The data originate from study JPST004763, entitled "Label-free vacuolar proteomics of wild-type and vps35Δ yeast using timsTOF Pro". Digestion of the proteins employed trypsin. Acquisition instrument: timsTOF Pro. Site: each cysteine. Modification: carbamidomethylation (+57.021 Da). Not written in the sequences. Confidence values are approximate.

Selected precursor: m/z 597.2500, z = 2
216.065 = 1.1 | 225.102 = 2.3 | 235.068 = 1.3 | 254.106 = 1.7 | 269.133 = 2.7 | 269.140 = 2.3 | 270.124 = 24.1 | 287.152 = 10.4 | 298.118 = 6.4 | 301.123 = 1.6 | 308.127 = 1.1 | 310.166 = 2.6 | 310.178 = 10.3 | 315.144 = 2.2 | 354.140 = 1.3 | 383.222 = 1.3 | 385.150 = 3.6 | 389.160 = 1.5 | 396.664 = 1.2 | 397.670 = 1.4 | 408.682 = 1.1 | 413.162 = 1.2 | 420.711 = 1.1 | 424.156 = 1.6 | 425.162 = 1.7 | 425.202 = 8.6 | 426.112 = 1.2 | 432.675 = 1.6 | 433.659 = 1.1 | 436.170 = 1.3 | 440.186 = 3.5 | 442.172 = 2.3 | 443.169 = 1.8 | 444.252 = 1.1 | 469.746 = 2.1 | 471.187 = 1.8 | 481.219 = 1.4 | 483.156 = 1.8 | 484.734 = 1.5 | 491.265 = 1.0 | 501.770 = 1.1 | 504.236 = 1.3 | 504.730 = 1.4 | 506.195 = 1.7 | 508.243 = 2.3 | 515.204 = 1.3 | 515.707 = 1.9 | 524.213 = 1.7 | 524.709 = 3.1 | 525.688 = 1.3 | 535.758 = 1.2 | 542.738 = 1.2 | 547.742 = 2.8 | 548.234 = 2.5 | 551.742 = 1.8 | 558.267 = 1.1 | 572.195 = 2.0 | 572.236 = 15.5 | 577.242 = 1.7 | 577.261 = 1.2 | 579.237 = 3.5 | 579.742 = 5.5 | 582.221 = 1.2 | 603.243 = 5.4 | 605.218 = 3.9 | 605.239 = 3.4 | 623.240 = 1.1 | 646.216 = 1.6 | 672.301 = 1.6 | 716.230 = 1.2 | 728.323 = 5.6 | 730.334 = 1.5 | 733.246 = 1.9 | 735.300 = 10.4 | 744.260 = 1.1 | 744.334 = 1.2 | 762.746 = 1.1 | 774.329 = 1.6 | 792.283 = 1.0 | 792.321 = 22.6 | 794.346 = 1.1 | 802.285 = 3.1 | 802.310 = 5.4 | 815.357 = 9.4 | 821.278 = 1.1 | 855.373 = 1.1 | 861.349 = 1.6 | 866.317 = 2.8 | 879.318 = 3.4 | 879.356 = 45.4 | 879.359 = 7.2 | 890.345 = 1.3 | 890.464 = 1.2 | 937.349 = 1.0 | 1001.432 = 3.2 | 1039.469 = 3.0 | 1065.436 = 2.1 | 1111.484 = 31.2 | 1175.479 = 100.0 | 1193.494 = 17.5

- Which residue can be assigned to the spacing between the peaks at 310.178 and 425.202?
  Gap: 115.024 | Match: aspartate (D) | Residue mass: 115.027

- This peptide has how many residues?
  9 residues.

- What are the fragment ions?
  {"y2": 310.178, "y3": 425.202, "y4": 572.236, "y5": 735.300, "y6": 792.321, "y6^2": 396.664, "y7": 879.356, "y8": 1065.436, "b2": 315.144, "y6-CH4SO": 728.323, "y7-CH4SO": 815.357, "y7-H2O": 861.349, "y8-CH4SO": 1001.432, "y8-H2O^2": 524.213, "y8-NH3^2": 524.709, "b2-NH3": 298.118, "b3-NH3": 385.150, "b4-NH3": 442.172, "b5-NH3": 605.239, "b7-H2O": 866.317, "a2": 287.152, "precursor": 1193.494, "int. GYM[+15.9949]D": 483.156}

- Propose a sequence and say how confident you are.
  {"QWSGYM[+15.9949]DYK": "very high"}

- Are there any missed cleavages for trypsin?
  No.

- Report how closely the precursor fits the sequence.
  theoretical_mz=597.2502; error=-0.4 ppm.

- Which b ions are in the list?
  b2.